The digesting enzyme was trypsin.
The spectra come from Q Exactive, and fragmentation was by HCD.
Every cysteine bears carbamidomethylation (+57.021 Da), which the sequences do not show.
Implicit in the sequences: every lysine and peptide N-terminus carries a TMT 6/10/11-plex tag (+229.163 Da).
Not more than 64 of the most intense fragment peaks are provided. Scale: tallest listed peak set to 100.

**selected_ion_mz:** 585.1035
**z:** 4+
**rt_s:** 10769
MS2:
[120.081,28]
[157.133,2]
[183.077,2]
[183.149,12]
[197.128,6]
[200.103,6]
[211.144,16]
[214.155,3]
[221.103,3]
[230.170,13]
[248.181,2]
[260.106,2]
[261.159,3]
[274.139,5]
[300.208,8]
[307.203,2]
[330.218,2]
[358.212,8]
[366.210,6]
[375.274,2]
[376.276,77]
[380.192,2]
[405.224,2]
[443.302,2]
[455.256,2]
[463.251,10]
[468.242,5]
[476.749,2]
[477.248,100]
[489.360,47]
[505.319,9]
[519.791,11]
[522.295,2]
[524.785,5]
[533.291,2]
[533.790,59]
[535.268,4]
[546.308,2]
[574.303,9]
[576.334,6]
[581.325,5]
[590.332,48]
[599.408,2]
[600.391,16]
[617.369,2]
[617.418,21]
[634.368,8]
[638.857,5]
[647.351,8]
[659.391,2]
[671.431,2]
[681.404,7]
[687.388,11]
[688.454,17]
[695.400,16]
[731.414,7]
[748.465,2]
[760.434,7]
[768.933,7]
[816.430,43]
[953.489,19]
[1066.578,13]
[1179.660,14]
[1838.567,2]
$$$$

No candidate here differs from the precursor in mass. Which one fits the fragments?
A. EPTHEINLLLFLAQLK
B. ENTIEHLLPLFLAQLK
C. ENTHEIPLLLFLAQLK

Pick B, ENTIEHLLPLFLAQLK.

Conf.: 0.99
What each peak is:
120.081	Imm-F
183.149	internal LP-CO
200.103	internal AQ
211.144	internal LP
230.170	cleaved tag
261.159	internal LF
358.212	internal PLF
376.276	y1
380.192	internal IEH
468.242	b6-H2O^2+
477.248	b6^2+
489.360	y2
524.785	b7-H2O^2+
533.790	b7^2+
546.308	a3
574.303	b3
581.325	b8-H2O^2+
590.332	b8^2+
599.408	y3-H2O
600.391	y3-NH3
617.418	y3
638.857	b9^2+
659.391	a4
671.431	y4-NH3
687.388	b4
688.454	y4
695.400	b10^2+
768.933	b11^2+
816.430	b5
953.489	b6
1066.578	b7
1179.660	b8